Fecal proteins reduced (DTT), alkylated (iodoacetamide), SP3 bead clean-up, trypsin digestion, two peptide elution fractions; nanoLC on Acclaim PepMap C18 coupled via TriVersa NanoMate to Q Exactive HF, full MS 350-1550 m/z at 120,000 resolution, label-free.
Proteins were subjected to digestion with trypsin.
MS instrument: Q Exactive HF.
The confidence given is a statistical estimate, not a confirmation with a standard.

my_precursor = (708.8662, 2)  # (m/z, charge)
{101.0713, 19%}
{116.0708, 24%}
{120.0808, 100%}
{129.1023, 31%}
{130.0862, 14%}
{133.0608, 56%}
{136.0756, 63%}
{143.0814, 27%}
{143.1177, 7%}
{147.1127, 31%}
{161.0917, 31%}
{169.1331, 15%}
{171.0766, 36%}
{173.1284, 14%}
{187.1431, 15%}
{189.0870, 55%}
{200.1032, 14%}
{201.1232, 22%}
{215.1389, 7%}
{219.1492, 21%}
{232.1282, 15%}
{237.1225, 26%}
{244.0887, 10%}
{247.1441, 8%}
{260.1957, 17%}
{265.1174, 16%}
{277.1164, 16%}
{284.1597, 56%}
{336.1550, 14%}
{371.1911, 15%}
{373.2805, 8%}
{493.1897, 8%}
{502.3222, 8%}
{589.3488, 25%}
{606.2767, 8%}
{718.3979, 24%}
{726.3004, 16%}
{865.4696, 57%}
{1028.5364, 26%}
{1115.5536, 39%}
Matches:
- STLSYFESEILK 0.99
Elemental formula: C65H101N13O22 | Calculated mass: 1415.7184 Da | Precursor error: -0.4 ppm | Share of listed intensity explained: 71% | Bond coverage: 10 of 11 | Termini: one end was not made by the enzyme | Order taken from the database: S1-T2
Annotated peaks: y1 = 147.1127 | y2 = 260.1957 | y3 = 373.2805 | y4 = 502.3222 | y5 = 589.3488 | y6 = 718.3979 | y7 = 865.4696 | y8 = 1028.5364 | y9 = 1115.5536 | b2 = 189.0870 | y1-H2O = 129.1023 | y1-NH3 = 130.0862 | b2-H2O = 171.0766 | b3-H2O = 284.1597 | b4-H2O = 371.1911 | a2 = 161.0917 | internal LS-CO = 173.1284 | internal TL-CO = 187.1431 | internal LS = 201.1232 | internal TL = 215.1389 | internal FE = 277.1164 | internal FESE = 493.1897 | F immonium = 120.0808 | Y immonium = 136.0756